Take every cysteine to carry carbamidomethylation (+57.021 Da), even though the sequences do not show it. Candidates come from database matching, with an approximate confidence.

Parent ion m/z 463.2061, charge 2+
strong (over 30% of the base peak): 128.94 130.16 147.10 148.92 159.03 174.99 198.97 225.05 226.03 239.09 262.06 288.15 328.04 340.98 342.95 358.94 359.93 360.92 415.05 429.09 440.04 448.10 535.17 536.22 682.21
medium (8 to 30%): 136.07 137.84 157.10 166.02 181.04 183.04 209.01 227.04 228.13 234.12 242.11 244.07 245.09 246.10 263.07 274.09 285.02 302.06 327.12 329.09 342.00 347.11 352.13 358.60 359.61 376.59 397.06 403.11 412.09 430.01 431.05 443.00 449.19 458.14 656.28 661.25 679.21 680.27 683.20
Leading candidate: ENFSWDK
Probability: 0.98
Molecular formula: C42H56N10O14
Calculated mass: 924.3977 Da
Precursor mass error: -0.1 ppm
Matched intensity: 28%
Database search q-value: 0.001
Protein: Glycogen synthase (glgA, Q113E3)
Residues: 436-442
Observed mass: 924.398 Da
Annotation:
147.10: y1
159.03: imm W
226.03: b2-H2O
244.07: b2
245.09: y2-NH3
262.06: y2
448.10: y3
449.19: y3 13C
535.17: y4
536.22: y4 13C
682.21: y5

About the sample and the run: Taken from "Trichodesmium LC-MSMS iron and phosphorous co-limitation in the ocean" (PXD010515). Taxon: Trichodesmium erythraeum IMS101. Proteins were digested with trypsin. Acquisition was done on Orbitrap Fusion. Fragment m/z values are accurate only to about 0.5.